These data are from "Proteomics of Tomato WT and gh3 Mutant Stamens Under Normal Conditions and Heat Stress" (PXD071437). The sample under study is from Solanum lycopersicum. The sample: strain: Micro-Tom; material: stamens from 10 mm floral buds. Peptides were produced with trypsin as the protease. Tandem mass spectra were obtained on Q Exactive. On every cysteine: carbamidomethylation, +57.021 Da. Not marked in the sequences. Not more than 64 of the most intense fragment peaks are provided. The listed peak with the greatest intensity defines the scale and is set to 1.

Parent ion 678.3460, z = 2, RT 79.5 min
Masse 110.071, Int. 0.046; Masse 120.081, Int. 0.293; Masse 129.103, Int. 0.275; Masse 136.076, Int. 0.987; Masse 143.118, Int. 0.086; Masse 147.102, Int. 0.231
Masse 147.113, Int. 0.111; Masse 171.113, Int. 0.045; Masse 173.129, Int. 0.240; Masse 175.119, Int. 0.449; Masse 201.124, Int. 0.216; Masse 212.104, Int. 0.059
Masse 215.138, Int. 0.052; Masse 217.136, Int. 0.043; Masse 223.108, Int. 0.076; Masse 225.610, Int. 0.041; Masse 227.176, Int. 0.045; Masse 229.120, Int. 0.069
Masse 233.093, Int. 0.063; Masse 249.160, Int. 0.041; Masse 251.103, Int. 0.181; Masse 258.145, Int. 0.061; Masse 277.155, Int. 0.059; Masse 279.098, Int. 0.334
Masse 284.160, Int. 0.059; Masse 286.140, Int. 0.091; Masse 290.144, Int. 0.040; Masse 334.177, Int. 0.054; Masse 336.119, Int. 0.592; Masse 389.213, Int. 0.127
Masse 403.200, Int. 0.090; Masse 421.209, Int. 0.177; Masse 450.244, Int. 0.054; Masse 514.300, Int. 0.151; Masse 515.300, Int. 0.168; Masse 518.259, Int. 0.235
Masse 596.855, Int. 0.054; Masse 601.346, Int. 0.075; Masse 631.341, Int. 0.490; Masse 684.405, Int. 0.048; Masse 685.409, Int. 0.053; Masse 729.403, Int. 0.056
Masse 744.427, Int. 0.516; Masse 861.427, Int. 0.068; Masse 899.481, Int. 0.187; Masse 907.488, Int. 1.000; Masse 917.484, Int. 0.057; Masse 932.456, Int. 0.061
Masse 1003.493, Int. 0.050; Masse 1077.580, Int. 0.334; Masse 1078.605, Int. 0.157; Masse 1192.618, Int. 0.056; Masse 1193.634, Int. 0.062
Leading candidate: YDGLYLIEVDR - confident
Mods: none
Molecular formula: C62H94N14O20
Calculated monoisotopic mass: 1354.6769 Da
Error: +0.4 ppm
Share of listed intensity explained: 65%
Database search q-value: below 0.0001
Residues whose order the peaks leave open: none
Annotated peaks:
| m/z | ion |
|---|---|
| 136.076 | imm(Y) |
| 143.118 | GL-CO internal |
| 171.113 | GL internal |
| 175.119 | y1 |
| 201.124 | EV-CO internal |
| 227.176 | LI internal |
| 229.120 | EV internal |
| 249.160 | LY-CO internal |
| 251.103 | a2 |
| 277.155 | LY internal |
| 279.098 | b2 |
| 286.140 | DGL internal |
| 290.144 | y2 |
| 334.177 | GLY internal |
| 336.119 | b3 |
| 389.213 | y3 |
| 518.259 | y4 |
| 631.341 | y5 |
| 744.427 | y6 |
| 907.488 | y7 |
| 1077.580 | y9 |
| 1192.618 | y10 |